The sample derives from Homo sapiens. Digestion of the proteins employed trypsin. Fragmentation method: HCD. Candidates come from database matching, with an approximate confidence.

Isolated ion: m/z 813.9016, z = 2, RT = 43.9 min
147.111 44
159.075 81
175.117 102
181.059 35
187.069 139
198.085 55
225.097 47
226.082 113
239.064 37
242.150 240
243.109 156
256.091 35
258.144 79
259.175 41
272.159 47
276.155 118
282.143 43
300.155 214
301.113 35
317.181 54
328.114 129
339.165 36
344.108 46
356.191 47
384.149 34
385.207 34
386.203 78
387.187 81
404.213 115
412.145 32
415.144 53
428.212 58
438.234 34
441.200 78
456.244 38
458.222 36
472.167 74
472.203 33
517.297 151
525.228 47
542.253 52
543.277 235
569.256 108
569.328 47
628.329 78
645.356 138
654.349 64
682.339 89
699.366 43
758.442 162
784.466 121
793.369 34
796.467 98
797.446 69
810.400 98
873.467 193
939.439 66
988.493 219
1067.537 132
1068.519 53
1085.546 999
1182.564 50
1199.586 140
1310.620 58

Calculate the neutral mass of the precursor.
By the relation M = (m/z − 1.00728) × 2, M is 1625.789 Da.

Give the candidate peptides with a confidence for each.
- DAIQNPN[Deamidated]DIQLQEK [secure, 99%]

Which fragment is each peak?
147.111 [y1], 159.075 [a2], 187.069 [b2], 242.150 [internal IQ], 243.109 [internal QN], 258.144 [y2-H2O], 272.159 [a3], 276.155 [y2], 282.143 [b3-H2O], 300.155 [b3], 328.114 [internal PN[Deamidated]D], 356.191 [internal IQN], 386.203 [y3-H2O], 387.187 [y3-NH3], 404.213 [y3], 428.212 [b4], 441.200 [internal PN[Deamidated]DI], 472.203 [internal N[Deamidated]DIQ], 517.297 [y4], 525.228 [b5-NH3], 542.253 [b5], 543.277 [y9^2+], 569.256 [internal PN[Deamidated]DIQ], 628.329 [y5-NH3], 645.356 [y5], 682.339 [internal PN[Deamidated]DIQL], 758.442 [y6], 873.467 [y7], 988.493 [y8], 1067.537 [y9-H2O], 1068.519 [y9-NH3], 1085.546 [y9], 1182.564 [y10-NH3], 1199.586 [y10], 1310.620 [y11-NH3]

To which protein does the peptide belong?
CYFIP-related Rac1 interactor A (CYRIA, Q9H0Q0), residues 64 to 77.

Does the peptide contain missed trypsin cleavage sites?
No site was missed.

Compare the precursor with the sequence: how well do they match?
m/z calculated: 813.9021. Resulting error: -0.6 ppm.